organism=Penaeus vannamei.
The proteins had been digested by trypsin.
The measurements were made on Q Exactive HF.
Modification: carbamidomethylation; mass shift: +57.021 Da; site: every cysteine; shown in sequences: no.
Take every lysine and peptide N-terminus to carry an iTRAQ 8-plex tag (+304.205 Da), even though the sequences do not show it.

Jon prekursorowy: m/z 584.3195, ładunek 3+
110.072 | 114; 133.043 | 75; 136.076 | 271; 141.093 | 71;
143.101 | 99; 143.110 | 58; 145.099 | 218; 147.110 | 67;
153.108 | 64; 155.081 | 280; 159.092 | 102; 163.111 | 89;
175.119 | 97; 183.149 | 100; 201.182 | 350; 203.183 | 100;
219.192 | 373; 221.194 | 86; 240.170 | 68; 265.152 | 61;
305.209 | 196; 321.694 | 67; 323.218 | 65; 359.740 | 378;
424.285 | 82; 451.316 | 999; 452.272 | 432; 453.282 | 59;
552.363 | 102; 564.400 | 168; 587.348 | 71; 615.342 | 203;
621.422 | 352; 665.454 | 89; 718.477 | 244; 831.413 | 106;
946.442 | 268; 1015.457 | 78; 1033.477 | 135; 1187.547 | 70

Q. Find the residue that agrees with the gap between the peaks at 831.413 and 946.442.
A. Spacing 115.029 -> aspartate (D), residue mass 115.027.

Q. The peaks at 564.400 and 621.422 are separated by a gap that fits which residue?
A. The gap is 57.022, which matches glycine (G), residue mass 57.021.

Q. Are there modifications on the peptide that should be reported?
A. No reportable modification.

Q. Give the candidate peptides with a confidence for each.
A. FYTDDSPGIK (confidence 99%)

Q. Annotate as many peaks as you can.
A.
136.076 immonium Y
155.081 int PG
305.209 intact tag
359.740 y4^2
424.285 a1
451.316 y1
564.400 y2
587.348 a2
615.342 b2
621.422 y3
718.477 y4
831.413 b4
946.442 b5
1015.457 b6-18
1033.477 b6
1187.547 b8

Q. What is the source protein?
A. Protein transport protein Sec61 subunit beta (C7M84_008025, A0A3R7QP42), residues 63 to 72.

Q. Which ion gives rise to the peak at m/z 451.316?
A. You are looking at y1 at m/z 451.316, which corresponds to the last residue (K), charge 1+.

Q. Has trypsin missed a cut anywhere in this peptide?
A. No missed cleavages.